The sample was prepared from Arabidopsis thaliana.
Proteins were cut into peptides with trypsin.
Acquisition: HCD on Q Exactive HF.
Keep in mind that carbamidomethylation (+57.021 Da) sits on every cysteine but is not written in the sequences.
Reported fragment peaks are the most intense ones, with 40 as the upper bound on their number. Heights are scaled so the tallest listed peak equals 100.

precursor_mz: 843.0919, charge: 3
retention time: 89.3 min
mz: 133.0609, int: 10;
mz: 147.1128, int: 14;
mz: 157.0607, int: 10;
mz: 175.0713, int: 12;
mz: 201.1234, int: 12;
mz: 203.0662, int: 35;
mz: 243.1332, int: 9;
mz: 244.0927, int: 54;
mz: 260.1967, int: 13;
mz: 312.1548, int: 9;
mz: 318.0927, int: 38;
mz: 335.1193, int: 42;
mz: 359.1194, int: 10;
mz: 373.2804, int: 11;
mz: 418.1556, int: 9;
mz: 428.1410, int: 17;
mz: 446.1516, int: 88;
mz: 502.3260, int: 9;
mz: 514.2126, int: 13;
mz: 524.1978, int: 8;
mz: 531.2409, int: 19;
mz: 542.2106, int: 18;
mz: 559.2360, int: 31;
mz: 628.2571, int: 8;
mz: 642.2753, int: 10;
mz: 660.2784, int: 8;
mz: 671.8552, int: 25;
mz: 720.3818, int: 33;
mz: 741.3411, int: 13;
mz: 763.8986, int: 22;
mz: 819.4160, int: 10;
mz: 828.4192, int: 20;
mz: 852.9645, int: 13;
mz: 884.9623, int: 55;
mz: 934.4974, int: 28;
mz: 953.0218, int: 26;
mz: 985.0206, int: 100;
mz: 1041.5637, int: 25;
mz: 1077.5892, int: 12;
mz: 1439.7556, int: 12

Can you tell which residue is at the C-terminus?
Lysine (K).

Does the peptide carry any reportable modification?
Yes. To report: oxidation on M17.

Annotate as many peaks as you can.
{"147.1128": "y1", "175.0713": "a2", "201.1234": "internal TV", "203.0662": "b2", "243.1332": "internal IE", "244.0927": "internal DQ", "260.1967": "y2", "318.0927": "b3", "359.1194": "internal DDQ", "373.2804": "y3", "418.1556": "a4", "428.1410": "b4-H2O", "446.1516": "b4", "502.3260": "y4", "531.2409": "a5", "542.2106": "b5-NH3", "559.2360": "b5", "642.2753": "b6-H2O", "660.2784": "b6", "671.8552": "y11++", "720.3818": "y12++", "741.3411": "b7-H2O", "763.8986": "y13++", "819.4160": "y14-H2O++", "828.4192": "y14++", "852.9645": "y15-CH4SO++", "884.9623": "y15++", "934.4974": "y16++", "953.0218": "y17-CH4SO++", "985.0206": "y17++", "1041.5637": "y18++", "1077.5892": "y9", "1439.7556": "y12"}

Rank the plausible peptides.
SDDQITVIESPHQSDLM[+15.9949]IELIK 0.99

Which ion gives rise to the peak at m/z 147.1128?
The signal at m/z 147.1128 corresponds to y1, namely the last residue (K), charge 1+.

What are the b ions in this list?
b2, b3, b4, b5 and b6.